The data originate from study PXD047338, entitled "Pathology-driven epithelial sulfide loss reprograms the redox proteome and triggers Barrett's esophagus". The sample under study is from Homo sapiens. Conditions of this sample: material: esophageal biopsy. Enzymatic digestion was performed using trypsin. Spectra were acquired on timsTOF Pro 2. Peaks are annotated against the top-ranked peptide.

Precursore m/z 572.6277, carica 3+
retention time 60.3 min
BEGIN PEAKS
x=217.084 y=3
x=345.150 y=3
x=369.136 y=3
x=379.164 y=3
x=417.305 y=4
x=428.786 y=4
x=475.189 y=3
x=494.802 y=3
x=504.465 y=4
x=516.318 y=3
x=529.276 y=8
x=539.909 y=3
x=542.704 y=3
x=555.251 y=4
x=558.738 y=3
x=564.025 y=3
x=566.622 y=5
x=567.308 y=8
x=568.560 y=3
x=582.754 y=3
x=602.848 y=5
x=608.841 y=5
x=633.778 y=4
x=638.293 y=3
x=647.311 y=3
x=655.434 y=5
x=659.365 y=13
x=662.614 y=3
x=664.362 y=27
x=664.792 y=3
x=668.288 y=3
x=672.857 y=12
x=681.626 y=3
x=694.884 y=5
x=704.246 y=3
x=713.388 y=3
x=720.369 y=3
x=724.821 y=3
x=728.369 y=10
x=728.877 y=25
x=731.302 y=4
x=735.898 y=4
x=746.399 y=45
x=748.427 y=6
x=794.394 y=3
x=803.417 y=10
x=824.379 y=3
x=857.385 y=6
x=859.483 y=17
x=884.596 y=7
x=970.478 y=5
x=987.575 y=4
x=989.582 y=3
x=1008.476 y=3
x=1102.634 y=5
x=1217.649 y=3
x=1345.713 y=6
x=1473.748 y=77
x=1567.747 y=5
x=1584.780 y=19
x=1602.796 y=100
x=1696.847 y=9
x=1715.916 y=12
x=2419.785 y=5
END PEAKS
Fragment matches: 659.365 = y5 | 746.399 = y6 | 859.483 = y7 | 987.575 = y8 | 672.857 = y11^2 | 1473.748 = y12 | 1602.796 = y13 | 857.385 = b7 | 970.478 = b8 | 728.369 = y12-H2O^2 | 1584.780 = y13-H2O | 566.622 = p-H2O^3
Sequences that fit:
1. IEEQNDKISELIER [0.99]
Mods: none; Share of listed intensity explained: 54%; Cleavages seen: 7 of 13; Source protein: FK506-binding protein 15 (FKBP15, Q5T1M5); Residues: 588-601; Measured neutral mass: 1714.861 Da; Residues the ladder does not order: Q4-D6, E10-R14